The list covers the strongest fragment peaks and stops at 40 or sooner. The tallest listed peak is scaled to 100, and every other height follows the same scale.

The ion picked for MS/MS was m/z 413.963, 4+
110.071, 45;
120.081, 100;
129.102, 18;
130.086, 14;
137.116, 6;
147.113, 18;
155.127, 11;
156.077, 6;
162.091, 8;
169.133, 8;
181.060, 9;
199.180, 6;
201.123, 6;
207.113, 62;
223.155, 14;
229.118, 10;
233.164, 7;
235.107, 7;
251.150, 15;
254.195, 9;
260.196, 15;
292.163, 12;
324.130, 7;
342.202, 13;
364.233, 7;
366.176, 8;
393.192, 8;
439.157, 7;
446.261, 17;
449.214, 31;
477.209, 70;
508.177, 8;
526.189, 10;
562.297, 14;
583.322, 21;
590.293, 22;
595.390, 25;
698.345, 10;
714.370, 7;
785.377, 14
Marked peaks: F immonium (120.081) | b4-H2O (477.209) | FS-CO internal (207.113) | H immonium (110.071) | b5-H2O (590.293) | y5 (583.322) | y1-H2O (129.102) | y1 (147.113) | y4 (446.261) | LH internal (251.150) | y2 (260.196) | y1-NH3 (130.086) | LH-CO internal (223.155) | y7 (785.377) | y5++ (292.163) | y6 (698.345) | DL internal (229.118) | DLH internal (366.176) | y7++ (393.192) | FS internal (235.107) | HGE internal (324.130) | LHI internal (364.233) | N(deam)HGE internal (439.157) | DL-CO internal (201.123)
First choice: EDLHILFSN(deam)HGEIK - 0.90
Mods: deamidation on N9; Monoisotopic mass: 1651.8206 Da; Organism: Homo sapiens; Order not shown by the fragments: E1-F7, G11-E12

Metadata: In terms of species, the sample is from Homo sapiens. The proteins had been digested by trypsin. Peptides were fragmented with HCD.